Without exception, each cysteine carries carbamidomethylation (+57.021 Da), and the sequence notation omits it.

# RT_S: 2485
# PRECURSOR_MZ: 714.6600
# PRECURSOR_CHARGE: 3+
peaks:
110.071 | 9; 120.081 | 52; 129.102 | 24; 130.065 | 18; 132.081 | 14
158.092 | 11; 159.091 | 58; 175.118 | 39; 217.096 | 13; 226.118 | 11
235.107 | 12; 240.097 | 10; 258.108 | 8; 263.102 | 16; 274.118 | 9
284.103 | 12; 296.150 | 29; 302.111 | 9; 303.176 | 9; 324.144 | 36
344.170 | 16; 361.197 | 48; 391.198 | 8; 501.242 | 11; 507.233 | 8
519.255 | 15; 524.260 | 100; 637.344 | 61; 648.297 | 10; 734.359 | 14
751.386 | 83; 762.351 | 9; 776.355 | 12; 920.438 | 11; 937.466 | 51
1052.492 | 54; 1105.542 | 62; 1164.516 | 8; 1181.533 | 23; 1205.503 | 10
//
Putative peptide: FDKQEQNAEDWNLYWR
Match confidence: near certain, 99%
Calculated mass: 2140.9603 Da
Precursor mass error: -1.0 ppm
Organism: Homo sapiens
Residues the ladder does not order: F1-D2, N7-A8
Fragment assignments: 524.260 [y3]; 751.386 [y5]; 637.344 [y4]; 159.091 [W immonium]; 1052.492 [y7]; 120.081 [F immonium]; 937.466 [y6]; 361.197 [y2]; 175.118 [y1]; 1181.533 [y8]; 344.170 [y2-NH3]; 263.102 [b2]; 519.255 [b4]; 734.359 [y5-NH3]; 235.107 [a2]; 776.355 [b6]; 920.438 [y6-NH3]; 158.092 [y1-NH3]; 501.242 [b4-H2O]; 648.297 [b5]; 1205.503 [b10]; 240.097 [int(QE-H2O)]; 274.118 [int(DW-CO)]; 302.111 [int(DW)]; 391.198 [b3]; 1164.516 [y8-NH3]; 507.233 [y3-NH3]; 258.108 [int(QE)]

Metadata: Organism(s): Homo sapiens. Protease for the digest: trypsin. Acquired with HCD fragmentation.